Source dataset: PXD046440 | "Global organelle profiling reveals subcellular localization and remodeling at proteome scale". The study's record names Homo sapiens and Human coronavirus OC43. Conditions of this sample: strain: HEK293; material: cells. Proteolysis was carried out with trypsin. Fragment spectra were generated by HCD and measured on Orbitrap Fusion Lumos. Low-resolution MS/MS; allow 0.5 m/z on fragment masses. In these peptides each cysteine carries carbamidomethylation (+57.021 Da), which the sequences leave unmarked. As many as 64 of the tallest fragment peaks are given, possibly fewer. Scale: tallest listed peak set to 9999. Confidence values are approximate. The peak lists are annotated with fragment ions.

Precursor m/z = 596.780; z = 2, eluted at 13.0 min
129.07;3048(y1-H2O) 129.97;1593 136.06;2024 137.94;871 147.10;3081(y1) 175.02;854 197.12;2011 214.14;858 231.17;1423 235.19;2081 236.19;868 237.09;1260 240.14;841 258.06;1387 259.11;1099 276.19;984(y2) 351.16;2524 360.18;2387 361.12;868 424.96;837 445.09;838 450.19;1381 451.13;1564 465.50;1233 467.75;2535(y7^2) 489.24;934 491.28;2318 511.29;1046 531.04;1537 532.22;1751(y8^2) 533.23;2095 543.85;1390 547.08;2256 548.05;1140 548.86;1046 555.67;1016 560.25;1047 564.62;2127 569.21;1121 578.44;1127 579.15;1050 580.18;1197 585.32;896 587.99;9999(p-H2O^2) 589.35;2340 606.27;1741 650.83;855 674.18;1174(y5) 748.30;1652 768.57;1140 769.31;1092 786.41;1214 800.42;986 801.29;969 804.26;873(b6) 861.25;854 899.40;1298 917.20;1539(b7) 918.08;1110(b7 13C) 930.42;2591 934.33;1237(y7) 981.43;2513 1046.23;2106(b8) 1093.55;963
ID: EEMERELEK
ID confidence: 99%
PTMs: none
Intensity explained: 29%
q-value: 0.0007
Organism: Homo sapiens
Measured neutral mass: 1191.545 Da